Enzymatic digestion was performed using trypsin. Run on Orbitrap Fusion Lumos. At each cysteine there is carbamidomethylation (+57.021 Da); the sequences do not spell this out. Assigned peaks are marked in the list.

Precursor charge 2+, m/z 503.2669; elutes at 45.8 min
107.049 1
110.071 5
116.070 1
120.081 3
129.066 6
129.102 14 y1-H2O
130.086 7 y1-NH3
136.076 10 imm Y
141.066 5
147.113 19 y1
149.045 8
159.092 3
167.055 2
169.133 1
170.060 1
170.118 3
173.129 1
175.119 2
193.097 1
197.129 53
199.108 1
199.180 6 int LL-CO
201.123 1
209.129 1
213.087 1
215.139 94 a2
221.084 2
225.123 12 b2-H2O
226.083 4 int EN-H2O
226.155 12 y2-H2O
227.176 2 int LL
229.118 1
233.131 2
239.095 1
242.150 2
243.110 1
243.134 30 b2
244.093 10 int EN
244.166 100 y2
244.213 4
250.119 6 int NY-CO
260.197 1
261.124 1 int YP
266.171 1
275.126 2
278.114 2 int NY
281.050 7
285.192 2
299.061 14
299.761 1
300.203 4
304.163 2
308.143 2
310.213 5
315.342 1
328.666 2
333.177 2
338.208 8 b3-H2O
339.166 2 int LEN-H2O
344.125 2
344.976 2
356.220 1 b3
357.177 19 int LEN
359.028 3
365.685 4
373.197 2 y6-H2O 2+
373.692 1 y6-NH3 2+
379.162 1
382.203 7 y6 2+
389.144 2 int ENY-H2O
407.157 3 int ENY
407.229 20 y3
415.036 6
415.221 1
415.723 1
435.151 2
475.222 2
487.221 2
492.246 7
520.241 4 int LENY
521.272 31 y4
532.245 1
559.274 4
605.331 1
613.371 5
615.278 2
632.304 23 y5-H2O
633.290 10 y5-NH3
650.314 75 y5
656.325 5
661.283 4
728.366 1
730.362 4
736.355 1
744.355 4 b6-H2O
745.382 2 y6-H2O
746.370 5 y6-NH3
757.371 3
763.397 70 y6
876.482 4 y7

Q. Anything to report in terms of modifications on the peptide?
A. No reportable modification.

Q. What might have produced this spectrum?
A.
  ELLENYPK [99%]

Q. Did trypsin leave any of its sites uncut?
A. Missed cleavages: none.

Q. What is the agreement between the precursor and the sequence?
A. The calculated value is m/z 503.2662, and the resulting error is +1.4 ppm.

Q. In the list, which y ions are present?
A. y1, y2, y3, y4, y5, y6 and y7.

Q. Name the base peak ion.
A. m/z: 244.166 | Ion: y2 | Description: the last 2 residues (PK), charge 1+